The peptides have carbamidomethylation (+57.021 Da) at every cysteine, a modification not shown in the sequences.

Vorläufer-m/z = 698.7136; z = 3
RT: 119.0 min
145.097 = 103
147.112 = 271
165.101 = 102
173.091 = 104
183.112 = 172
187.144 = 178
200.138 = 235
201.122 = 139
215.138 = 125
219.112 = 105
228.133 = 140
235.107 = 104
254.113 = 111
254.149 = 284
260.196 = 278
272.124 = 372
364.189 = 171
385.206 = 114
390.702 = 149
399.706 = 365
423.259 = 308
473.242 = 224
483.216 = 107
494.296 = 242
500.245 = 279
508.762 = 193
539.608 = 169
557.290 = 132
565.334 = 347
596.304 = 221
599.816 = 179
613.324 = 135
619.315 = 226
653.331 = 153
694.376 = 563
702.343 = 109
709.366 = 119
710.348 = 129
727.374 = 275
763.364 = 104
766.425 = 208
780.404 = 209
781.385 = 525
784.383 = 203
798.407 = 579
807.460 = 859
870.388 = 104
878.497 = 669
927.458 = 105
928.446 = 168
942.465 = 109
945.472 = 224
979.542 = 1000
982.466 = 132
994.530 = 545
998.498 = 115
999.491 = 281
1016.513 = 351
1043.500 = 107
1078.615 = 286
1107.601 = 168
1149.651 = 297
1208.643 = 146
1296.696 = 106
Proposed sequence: QGISNLNAFAVTAIEAAYLK (high, 99%)
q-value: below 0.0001
Observed mass: 2093.119 Da
Labelled peaks:
145.097	internal TA-CO
147.112	y1
173.091	internal TA
183.112	internal IS-H2O
200.138	internal NL-CO
201.122	internal IS
219.112	internal AF
228.133	internal NL
235.107	internal AY
254.113	internal EAA-H2O
260.196	y2
272.124	internal EAA
385.206	internal AIEA
423.259	y3
483.216	b5-NH3
494.296	y4
500.245	b5
565.334	y5
596.304	b6-NH3
613.324	b6
694.376	y6
709.366	b7-H2O
710.348	b7-NH3
727.374	b7
780.404	b8-H2O
781.385	b8-NH3
798.407	b8
807.460	y7
878.497	y8
927.458	b9-H2O
928.446	b9-NH3
945.472	b9
979.542	y9
998.498	b10-H2O
999.491	b10-NH3
1016.513	b10
1078.615	y10
1149.651	y11

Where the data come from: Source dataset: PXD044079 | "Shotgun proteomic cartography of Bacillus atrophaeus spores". The sample was taken from Bacillus atrophaeus ATCC 9372. The sample: strain: ATCC 9372; material: spores; extract: SDS-PAGE single band, trypsin digest. Protease for the digest: trypsin. The mass spectrometer was Q Exactive HF.